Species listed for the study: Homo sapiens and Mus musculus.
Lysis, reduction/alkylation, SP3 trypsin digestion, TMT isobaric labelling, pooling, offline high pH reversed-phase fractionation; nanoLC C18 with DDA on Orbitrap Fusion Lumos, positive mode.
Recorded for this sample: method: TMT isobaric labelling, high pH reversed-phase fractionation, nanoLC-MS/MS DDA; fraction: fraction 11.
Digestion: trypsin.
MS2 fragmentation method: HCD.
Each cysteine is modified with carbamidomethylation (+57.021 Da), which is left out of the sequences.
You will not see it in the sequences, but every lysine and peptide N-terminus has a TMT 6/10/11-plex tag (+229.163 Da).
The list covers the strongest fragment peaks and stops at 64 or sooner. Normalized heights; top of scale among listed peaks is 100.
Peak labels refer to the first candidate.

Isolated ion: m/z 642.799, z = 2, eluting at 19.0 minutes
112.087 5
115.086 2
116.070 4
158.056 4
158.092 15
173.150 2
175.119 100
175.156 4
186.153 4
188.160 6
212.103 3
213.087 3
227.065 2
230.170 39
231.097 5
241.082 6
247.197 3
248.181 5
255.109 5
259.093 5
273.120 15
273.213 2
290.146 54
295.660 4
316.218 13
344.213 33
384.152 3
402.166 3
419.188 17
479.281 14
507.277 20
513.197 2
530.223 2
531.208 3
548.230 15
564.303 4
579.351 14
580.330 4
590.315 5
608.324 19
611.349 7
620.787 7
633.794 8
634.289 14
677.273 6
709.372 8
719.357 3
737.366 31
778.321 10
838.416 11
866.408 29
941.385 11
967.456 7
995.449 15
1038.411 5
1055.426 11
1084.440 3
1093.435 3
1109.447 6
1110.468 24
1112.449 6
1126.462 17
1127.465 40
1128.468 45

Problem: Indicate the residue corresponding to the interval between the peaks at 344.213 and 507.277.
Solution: The gap equals 163.064 and corresponds to tyrosine (Y), which has a residue mass of 163.063.

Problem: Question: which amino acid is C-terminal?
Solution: Arginine, R.

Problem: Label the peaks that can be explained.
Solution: {"175.119": "y1", "290.146": "y2", "419.188": "y3", "548.230": "y4", "677.273": "y5", "778.321": "y6", "941.385": "y7", "344.213": "b1", "507.277": "b2", "608.324": "b3", "737.366": "b4", "866.408": "b5", "995.449": "b6", "1110.468": "b7", "158.092": "y1-NH3", "273.120": "y2-NH3", "402.166": "y3-NH3", "530.223": "y4-H2O", "531.208": "y4-NH3", "590.315": "b3-H2O", "719.357": "b4-H2O", "316.218": "a1", "479.281": "a2", "580.330": "a3", "709.372": "a4", "838.416": "a5", "967.456": "a6", "633.794": "parent-H2O++", "634.289": "parent-NH3++", "213.087": "internal TE-H2O", "231.097": "internal TE", "241.082": "internal EE-H2O", "259.093": "internal EE", "112.087": "immonium R-NH3", "230.170": "cleaved tag"}

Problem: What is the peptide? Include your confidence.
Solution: NYTEEEDR, 99%

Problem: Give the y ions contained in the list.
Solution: y1, y2, y3, y4, y5, y6 and y7.

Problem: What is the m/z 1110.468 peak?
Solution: At m/z 1110.468 the ion is b7, which denotes the first 7 residues (NYTEEED), charge 1+.

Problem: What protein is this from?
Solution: SWI/SNF-related matrix-associated actin-dependent regulator of chromatin subfamily A member 5 (SMARCA5, O60264, Homo sapiens), residues 946 to 953; it is shared, with other genes numbering 3.

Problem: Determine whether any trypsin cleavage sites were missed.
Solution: Missed cleavages: none.